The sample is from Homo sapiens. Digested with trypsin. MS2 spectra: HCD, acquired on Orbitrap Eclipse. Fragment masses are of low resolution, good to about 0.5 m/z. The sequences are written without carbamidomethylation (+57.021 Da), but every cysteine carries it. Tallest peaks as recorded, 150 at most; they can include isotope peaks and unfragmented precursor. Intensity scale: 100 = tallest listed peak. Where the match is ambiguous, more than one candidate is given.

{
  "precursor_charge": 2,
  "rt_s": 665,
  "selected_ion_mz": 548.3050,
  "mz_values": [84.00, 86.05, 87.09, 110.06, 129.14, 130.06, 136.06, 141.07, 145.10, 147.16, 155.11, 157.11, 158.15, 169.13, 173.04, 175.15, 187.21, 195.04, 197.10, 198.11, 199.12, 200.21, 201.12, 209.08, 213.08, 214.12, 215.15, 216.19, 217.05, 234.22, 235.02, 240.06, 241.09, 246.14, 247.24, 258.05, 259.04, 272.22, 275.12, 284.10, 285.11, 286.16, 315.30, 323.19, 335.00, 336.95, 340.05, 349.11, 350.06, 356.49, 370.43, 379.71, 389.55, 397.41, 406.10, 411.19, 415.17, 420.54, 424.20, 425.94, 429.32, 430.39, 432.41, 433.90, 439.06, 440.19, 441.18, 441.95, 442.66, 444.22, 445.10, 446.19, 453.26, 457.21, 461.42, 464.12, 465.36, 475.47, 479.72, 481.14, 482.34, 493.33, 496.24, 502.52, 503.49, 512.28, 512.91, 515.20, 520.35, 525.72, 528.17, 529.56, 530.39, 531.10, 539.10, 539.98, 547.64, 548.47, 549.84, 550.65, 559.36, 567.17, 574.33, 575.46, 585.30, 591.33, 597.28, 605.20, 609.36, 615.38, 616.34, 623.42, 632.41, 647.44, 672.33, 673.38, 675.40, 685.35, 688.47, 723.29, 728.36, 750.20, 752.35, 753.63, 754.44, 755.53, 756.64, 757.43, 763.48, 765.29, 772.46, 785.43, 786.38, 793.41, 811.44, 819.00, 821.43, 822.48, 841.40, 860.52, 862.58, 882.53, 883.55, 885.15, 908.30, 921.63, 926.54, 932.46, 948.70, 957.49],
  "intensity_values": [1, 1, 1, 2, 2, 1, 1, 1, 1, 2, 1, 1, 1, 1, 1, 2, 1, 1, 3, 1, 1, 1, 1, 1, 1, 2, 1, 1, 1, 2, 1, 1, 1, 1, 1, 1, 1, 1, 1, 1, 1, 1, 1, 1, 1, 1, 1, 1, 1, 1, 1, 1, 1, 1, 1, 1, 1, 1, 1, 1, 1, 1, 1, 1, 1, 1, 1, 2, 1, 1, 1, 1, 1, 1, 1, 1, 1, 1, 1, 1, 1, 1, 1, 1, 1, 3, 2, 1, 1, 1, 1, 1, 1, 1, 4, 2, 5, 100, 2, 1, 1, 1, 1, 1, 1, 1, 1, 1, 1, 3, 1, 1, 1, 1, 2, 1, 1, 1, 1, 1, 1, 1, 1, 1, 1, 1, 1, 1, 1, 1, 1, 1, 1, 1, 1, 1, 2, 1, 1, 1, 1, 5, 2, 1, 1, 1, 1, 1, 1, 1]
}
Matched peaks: 175.15 (y1), 441.95 (y4), 424.20 (y4-H2O), 129.14 (a1)
Top hit: RQGSQPAPVR
Reliability: 90%
Molecular formula: C45H78N18O14 | Precursor error: +0.9 ppm | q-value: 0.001 | Source protein: Probable ubiquitin carboxyl-terminal hydrolase MINDY-4 (MINDY4, Q4G0A6) | Protein positions: 349-358 | Protein's organism: Homo sapiens | Order taken from the database: R1-P6, A7-V9